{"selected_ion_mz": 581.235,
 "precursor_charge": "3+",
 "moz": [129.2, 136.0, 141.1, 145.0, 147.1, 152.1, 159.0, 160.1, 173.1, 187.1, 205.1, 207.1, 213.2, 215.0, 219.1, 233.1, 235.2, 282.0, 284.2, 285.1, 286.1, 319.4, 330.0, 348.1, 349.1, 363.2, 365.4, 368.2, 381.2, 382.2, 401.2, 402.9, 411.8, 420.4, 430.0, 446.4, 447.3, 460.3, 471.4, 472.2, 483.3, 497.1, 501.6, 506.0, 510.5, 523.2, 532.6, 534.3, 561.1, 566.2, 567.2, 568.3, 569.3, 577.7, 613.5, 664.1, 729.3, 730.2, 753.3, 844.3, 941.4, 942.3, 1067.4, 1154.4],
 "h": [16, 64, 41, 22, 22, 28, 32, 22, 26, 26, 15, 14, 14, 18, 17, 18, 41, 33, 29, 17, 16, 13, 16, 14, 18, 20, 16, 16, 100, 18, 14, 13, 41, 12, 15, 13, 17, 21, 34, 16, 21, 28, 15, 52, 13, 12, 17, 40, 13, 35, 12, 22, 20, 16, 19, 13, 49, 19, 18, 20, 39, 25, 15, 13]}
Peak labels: y1 +K = 147.1, y2 +H = 284.2, y3 +P = 381.2, y5 +GQ = 566.2, y6 +Y = 729.3, y7 +D = 844.3, y8 +P = 941.4, y8(2+) = 471.4, b2 +AD = 187.1, y3-H2O = 363.2, y9-H3PO4(2+) = 506.0, y10-H3PO4(2+) = 534.3, y11-H3PO4(2+) = 577.7, b12-H3PO4(2+) = 568.3, a2 = 159.0, imm(Y) = 136.0, y3 13C = 382.2, y5 13C = 567.2, y6 13C = 730.2, y8 13C = 942.3
Call: ADMTASGS(+79.97)PDYGQPHK
Est. probability: 95%
Elemental formula: C69H105N20O29PS | Monoisotopic mass: 1740.6815 Da | Protein's organism: Mus musculus

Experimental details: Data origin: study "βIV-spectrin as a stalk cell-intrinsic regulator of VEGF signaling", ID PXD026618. The biological material was derived from Mus musculus. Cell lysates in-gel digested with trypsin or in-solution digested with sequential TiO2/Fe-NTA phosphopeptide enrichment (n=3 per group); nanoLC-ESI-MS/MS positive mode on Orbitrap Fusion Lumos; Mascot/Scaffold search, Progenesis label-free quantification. Conditions of this sample: material: endothelial cells; extract: phosphopeptide enrichment, TiO2. The spectra were recorded on Orbitrap Fusion Lumos. MS2 resolution: low (0.5 m/z tolerance).